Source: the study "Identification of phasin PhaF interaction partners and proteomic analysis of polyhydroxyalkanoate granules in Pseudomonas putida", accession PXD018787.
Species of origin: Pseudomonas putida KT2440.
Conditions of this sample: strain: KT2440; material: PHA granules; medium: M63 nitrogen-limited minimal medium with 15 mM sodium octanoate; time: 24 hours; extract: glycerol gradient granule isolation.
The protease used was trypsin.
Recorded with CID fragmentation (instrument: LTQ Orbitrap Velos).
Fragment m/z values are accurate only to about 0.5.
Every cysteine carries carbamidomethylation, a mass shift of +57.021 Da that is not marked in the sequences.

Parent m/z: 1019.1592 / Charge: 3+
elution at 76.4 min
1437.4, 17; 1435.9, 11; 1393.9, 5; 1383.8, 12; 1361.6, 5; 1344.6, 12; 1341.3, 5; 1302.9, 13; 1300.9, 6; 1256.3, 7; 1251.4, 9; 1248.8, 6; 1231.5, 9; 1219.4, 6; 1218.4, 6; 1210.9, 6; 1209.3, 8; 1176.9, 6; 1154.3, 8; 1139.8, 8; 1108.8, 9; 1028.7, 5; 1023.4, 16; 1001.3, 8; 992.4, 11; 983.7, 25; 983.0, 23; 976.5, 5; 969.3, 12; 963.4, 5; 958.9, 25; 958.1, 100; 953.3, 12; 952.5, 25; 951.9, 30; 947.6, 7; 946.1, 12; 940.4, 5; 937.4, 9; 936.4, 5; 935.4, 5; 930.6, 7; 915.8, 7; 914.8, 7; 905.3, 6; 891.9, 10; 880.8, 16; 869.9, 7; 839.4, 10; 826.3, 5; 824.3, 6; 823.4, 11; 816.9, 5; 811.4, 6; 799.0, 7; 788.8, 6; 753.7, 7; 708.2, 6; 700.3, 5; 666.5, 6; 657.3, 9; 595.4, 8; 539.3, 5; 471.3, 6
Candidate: ALPSSFQGAFLHSAEFDNLSIDLGTFDR 0.45; alternatively ALPSSFQGAFLHSAEFDNLSLDLGTFDR 0.45
Peak assignments, taking the likeliest candidate: 595.4 y(5), 823.4 y(7) +DL, 1023.4 y(9) +SI, 969.3 y(17)^2+, 1300.9 y(23)^2+, 1344.6 y(24)^2+ +S, 958.1 y(26)^3+ +PS, 1231.5 b(23)^2+, 1383.8 b(26)^2+ +GTF, 824.3 y(7) 13C